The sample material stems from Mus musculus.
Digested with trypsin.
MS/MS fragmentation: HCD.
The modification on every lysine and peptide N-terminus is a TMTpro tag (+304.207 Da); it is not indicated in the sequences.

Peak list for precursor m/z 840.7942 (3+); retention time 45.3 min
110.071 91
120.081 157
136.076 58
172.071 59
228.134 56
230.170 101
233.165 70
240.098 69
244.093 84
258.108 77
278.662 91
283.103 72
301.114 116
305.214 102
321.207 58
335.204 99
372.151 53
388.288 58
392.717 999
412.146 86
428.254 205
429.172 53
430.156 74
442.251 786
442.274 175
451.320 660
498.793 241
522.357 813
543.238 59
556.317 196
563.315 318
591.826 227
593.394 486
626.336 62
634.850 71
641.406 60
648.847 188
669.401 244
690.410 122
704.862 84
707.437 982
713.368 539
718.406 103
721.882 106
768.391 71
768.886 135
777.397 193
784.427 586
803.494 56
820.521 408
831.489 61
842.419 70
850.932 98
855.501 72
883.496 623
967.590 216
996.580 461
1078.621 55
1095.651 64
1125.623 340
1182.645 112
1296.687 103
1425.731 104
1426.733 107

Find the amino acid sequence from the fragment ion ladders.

Charge 3+ and m/z 840.7942 put the neutral mass of the precursor at 2519.361 Da.

Reading the y ions from the C-terminus, with water plus a proton (19.018) as the start:
y1 451.320: +432.302 = K(+304.21)
y2 522.357: +71.037 = A
y3 593.394: +71.037 = A
y4 707.437: +114.043 = N
y5 820.521: +113.084 = L/I
y6 967.590: +147.069 = F
y7 1095.651: +128.061 = Q
Spacing between the final y ion and MH+: 1424.72 = residues not identified by this step

b ions, from the N-terminus, starting at a proton (1.007):
b1 442.274: +441.267 = H with the terminal +304.21
b2 556.317: +114.043 = N
b3 669.401: +113.084 = L/I
b4 784.427: +115.026 = D
b5 883.496: +99.069 = V
b6 996.580: +113.084 = L/I
b7 1125.623: +129.043 = E
b8 1182.645: +57.022 = G
b9 1296.687: +114.042 = N
b10 1425.731: +129.044 = E

Answer: the peptide is HNIDVLEGNEQFINAAK, with calculated mass 2519.363 Da. Caveat: nothing in these steps tells L from I.

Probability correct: 99%
Explained peaks:
- y1, 451.320
- y2, 522.357
- y3, 593.394
- y4, 707.437
- y5, 820.521
- y6, 967.590
- y7, 1095.651
- b1, 442.274
- b2, 556.317
- b2++, 278.662
- b3, 669.401
- b3++, 335.204
- b4, 784.427
- b4++, 392.717
- b5, 883.496
- b5++, 442.251
- b6, 996.580
- b6++, 498.793
- b7, 1125.623
- b7++, 563.315
- b8, 1182.645
- b8++, 591.826
- b9, 1296.687
- b9++, 648.847
- b10, 1425.731
- b10++, 713.368
- b11++, 777.397
- b12++, 850.932
- y4-NH3, 690.410
- y5-NH3, 803.494
- y7-NH3, 1078.621
- b10-NH3++, 704.862
- b11-H2O++, 768.391
- b11-NH3++, 768.886
- b12-NH3++, 842.419
- a3, 641.406
- a5, 855.501
- int(GN), 172.071
- int(NI), 228.134
- int(EQ-H2O), 240.098
- int(NE), 244.093
- int(EQ), 258.108
- int(EGN-H2O), 283.103
- int(EGN), 301.114
- int(NEQ), 372.151
- int(GNEQ), 429.172
- int(EGNE), 430.156
- immonium H, 110.071
- immonium F, 120.081
- cleaved tag, 305.214
- b10 13C, 1426.733